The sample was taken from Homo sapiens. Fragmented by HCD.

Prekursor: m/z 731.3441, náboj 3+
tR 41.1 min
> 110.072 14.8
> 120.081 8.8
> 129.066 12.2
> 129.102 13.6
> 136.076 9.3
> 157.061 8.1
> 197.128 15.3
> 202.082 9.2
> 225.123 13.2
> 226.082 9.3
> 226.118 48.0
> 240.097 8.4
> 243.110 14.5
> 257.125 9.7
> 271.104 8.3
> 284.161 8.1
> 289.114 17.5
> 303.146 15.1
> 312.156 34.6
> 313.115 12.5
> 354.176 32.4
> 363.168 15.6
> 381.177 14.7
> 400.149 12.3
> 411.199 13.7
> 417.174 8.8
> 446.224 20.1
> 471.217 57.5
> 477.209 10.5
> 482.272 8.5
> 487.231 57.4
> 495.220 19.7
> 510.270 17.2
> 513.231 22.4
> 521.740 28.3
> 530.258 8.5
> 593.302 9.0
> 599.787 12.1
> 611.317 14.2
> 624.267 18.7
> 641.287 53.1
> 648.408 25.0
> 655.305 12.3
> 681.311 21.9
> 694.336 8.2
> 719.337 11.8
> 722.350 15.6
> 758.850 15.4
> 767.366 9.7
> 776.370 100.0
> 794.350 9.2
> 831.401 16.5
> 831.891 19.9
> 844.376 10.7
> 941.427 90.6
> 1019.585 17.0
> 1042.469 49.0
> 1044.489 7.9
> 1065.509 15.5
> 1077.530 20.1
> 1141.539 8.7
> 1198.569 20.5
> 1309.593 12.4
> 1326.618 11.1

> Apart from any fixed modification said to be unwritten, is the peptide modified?
Yes, as follows: cyclisation to pyroglutamate on the N-terminus.

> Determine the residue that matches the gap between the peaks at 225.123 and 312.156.
The peaks are 87.033 apart, matching serine (S) with residue mass 87.032.

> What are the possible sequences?
(pyro)-QLSSNQPQQGVTPYGHPSHF
How sure: 99%

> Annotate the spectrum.
110.072 Imm-H, 120.081 Imm-F, 136.076 Imm-Y, 197.128 a2, 202.082 SN internal, 225.123 b2, 226.118 QP internal, 243.110 NQ internal, 257.125 QQ internal, 271.104 SSN-H2O internal, 284.161 a3, 289.114 SSN internal, 303.146 y2, 312.156 b3, 354.176 QPQ internal, 381.177 b4-H2O, 411.199 PQQG internal, 417.174 SSNQ internal, 471.217 y8++, 487.231 y4, 495.220 b5-H2O, 510.270 PQQGV internal, 513.231 b5, 521.740 y9++, 599.787 y11++, 611.317 PQQGVT internal, 624.267 b6-NH3, 641.287 b6, 655.305 y12-NH3++, 681.311 y6, 694.336 y19+++, 719.337 y13-NH3++, 767.366 y14-H2O++, 776.370 y14++, 831.401 y15-H2O++, 831.891 y15-NH3++, 844.376 y7, 941.427 y8, 1042.469 y9, 1141.539 y10, 1198.569 y11, 1309.593 y12-NH3, 1326.618 y12